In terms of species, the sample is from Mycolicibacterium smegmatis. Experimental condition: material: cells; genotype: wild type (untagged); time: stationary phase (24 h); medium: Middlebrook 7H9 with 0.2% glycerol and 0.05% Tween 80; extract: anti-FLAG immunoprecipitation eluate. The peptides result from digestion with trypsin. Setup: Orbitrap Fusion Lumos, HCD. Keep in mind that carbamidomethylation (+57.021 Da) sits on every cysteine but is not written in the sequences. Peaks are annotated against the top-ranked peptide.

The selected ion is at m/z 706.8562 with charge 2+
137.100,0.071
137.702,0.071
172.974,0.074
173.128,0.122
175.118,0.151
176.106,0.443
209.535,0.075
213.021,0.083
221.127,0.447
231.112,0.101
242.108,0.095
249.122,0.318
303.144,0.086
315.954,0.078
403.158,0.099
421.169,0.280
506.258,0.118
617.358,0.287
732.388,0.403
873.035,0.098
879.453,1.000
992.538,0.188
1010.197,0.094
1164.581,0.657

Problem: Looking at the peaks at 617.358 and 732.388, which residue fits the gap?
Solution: The gap equals 115.030 and corresponds to aspartate (D), which has a residue mass of 115.027.

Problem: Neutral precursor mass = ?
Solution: It is 1411.698 Da, since (m/z − 1.00728) × 2 gives that value.

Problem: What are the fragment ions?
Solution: [(175.118, "y1"), (221.127, "a2"), (231.112, "b2-H2O"), (249.122, "b2"), (403.158, "b4-H2O"), (421.169, "b4"), (617.358, "y5"), (732.388, "y6"), (879.453, "y7"), (992.538, "y8"), (1164.581, "y10")]

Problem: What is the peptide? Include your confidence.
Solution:
* FTGDIFDTEVLR [0.99]

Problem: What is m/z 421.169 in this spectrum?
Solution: m/z 421.169 represents b4, namely the first 4 residues (FTGD), charge 1+.

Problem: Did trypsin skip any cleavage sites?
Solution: Missed sites: 0.

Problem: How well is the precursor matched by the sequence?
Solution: The calculated m/z is 706.8564, so the error is -0.4 ppm.